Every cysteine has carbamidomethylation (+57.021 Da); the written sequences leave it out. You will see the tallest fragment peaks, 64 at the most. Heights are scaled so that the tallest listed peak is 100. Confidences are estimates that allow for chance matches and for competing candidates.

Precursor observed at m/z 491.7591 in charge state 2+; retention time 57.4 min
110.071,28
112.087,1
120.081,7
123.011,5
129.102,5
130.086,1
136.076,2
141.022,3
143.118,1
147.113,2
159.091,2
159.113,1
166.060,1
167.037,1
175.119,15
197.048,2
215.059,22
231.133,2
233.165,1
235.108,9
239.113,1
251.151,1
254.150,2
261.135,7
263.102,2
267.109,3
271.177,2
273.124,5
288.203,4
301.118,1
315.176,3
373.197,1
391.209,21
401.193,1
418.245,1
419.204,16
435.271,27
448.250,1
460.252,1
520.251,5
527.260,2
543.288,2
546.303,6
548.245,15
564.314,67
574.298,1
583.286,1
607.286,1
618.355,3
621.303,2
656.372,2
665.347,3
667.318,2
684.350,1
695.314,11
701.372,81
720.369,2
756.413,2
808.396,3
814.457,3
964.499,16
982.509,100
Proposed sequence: (-17.03)-QGIHEFLR
Confidence: 99%
Formula: C45H67N13O12 | Precursor mass error: +0.4 ppm | Intensity explained: 78% | Cleavages seen: 6 of 7
Peak identities:
imm(H): 110.071
imm(R-NH3): 112.087
imm(F): 120.081
y1: 175.119
HE-CO internal: 239.113
IH internal: 251.151
a3: 254.150
HE internal: 267.109
y2-NH3: 271.177
y2: 288.203
a4: 391.209
b4-H2O: 401.193
y3-NH3: 418.245
b4: 419.204
y3: 435.271
a5: 520.251
IHEF internal: 527.260
y4-H2O: 546.303
b5: 548.245
y4: 564.314
a6: 667.318
y5-NH3: 684.350
b6: 695.314
y5: 701.372
b7: 808.396
y6: 814.457
p: 982.509

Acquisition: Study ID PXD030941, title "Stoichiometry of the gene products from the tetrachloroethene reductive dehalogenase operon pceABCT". For digestion, trypsin was used. Mass spectrometer: Orbitrap Exploris 480.